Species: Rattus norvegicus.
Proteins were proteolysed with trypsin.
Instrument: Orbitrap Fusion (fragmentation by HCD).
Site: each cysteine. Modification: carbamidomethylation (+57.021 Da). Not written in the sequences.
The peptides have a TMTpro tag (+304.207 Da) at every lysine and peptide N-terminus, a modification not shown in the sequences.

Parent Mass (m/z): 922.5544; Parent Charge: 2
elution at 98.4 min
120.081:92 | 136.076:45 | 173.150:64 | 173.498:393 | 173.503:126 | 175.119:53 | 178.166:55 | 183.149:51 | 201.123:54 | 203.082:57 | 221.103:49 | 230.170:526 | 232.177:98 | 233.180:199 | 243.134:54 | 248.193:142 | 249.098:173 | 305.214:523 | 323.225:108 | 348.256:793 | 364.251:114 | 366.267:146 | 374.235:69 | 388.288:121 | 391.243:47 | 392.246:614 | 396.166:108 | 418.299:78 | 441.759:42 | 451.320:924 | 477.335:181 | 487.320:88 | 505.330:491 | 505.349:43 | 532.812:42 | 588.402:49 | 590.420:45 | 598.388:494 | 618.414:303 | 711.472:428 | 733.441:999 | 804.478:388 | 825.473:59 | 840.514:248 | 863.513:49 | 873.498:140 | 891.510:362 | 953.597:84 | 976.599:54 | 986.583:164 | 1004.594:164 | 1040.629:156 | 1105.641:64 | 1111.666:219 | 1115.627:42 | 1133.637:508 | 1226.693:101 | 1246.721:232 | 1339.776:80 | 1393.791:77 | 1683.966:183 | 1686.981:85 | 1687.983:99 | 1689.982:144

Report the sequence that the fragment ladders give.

Charge 2+ and m/z 922.5544 put the neutral mass of the precursor at 1843.094 Da.

y ladder, read from the C-terminal end, beginning with water plus a proton (19.018):
y1 451.320: +432.302 = K(+304.21)
y2 598.388: +147.068 = F
y3 711.472: +113.084 = L/I
y4 840.514: +129.042 = E
y5 953.597: +113.083 = L/I
y6 1040.629: +87.032 = S
y7 1111.666: +71.037 = A
y8 1226.693: +115.027 = D
y9 1339.776: +113.083 = L/I
Beyond the last y ion, up to the whole peptide (MH+): 504.33 = possibly L/I + S, or T + V, after taking off the terminal +304.21

The b ions, taken from the N-terminus, build up from a proton (1.007):
b1 392.246: +391.239 = S with the terminal +304.21
b2 505.330: +113.084 = L/I
b3 618.414: +113.084 = L/I
b4 733.441: +115.027 = D
b5 804.478: +71.037 = A
b6 891.510: +87.032 = S
b7 1004.594: +113.084 = L/I
b8 1133.637: +129.043 = E
b9 1246.721: +113.084 = L/I
b10 1393.791: +147.070 = F
Gap from the last b ion to MH+ - H2O: 432.30 = K(+304.21)

The sequence assigned to this spectrum is SILDASLELFK, and its computed mass is 1843.095 Da. Note that the steps do not separate L from I.

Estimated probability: 99%
What each peak is: 451.32 y1, 598.39 y2, 711.47 y3, 840.51 y4, 953.60 y5, 1040.63 y6, 1111.67 y7, 1226.69 y8, 1339.78 y9, 392.25 b1, 505.33 b2, 618.41 b3, 733.44 b4, 804.48 b5, 891.51 b6, 1004.59 b7, 1133.64 b8, 1246.72 b9, 1393.79 b10, 487.32 b2-18, 873.50 b6-18, 986.58 b7-18, 1115.63 b8-18, 364.25 a1, 477.34 a2, 590.42 a3, 863.51 a6, 976.60 a7, 1105.64 a8, 201.12 SL internal, 243.13 LE internal, 120.08 imm(F), 305.21 cleaved tag